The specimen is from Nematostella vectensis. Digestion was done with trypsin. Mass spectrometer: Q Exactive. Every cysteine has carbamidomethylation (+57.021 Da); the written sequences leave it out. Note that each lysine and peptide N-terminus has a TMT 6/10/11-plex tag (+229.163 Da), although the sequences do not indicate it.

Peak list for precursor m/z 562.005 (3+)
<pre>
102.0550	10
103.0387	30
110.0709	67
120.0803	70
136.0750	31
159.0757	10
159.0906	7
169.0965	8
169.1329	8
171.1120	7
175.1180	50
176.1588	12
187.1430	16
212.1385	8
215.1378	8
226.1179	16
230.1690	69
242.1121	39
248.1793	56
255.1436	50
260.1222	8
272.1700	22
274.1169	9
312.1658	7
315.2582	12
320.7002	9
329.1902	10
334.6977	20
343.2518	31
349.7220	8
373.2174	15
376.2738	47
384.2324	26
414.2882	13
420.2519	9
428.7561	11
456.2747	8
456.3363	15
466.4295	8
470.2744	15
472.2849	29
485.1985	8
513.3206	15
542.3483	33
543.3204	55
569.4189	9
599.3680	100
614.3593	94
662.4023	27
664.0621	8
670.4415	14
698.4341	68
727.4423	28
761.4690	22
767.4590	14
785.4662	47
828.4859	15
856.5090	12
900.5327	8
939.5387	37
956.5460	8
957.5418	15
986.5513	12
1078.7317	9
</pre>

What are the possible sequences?
LAQGVSATLAAVTPR (prob. 99%)

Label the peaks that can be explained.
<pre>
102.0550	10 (?)
103.0387	30 (?)
110.0709	67 (?)
120.0803	70 (?)
136.0750	31 (?)
159.0757	10 (int(SA))
159.0906	7 (?)
169.0965	8 (?)
169.1329	8 (?)
171.1120	7 (int(AV))
175.1180	50 (y1+)
176.1588	12 (?)
187.1430	16 (int(TL-CO))
212.1385	8 (?)
215.1378	8 (int(TL))
226.1179	16 (?)
230.1690	69 (intact tag)
242.1121	39 (int(SAT-H2O))
248.1793	56 (?)
255.1436	50 (y2-NH3+)
260.1222	8 (int(SAT))
272.1700	22 (y2+)
274.1169	9 (?)
312.1658	7 (?)
315.2582	12 (a1+)
320.7002	9 (?)
329.1902	10 (?)
334.6977	20 (?)
343.2518	31 (b1+)
349.7220	8 (?)
373.2174	15 (y3+)
376.2738	47 (?)
384.2324	26 (?)
414.2882	13 (b2+)
420.2519	9 (?)
428.7561	11 (?)
456.2747	8 (?)
456.3363	15 (?)
466.4295	8 (?)
470.2744	15 (?)
472.2849	29 (y4+)
485.1985	8 (?)
513.3206	15 (?)
542.3483	33 (b3+)
543.3204	55 (y5+)
569.4189	9 (?)
599.3680	100 (b4+)
614.3593	94 (y6+)
662.4023	27 (?)
664.0621	8 (?)
670.4415	14 (a5+)
698.4341	68 (b5+)
727.4423	28 (y7+)
761.4690	22 (?)
767.4590	14 (b6-H2O+)
785.4662	47 (b6+)
828.4859	15 (y8+)
856.5090	12 (b7+)
900.5327	8 (?)
939.5387	37 (b8-H2O+)
956.5460	8 (?)
957.5418	15 (b8+)
986.5513	12 (y10+)
1078.7317	9 (?)
</pre>

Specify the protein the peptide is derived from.
Serine/threonine-protein phosphatase 6 regulatory subunit 3 (NEMVEDRAFT_v1g175233, A7SX83), residues 299 to 313.

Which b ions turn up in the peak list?
b1, b2, b3, b4, b5, b6, b7 and b8.

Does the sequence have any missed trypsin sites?
Missed cleavages: none.

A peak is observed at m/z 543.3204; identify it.
That peak, m/z 543.3204, is y5+: the last 5 residues (AVTPR), charge 1+.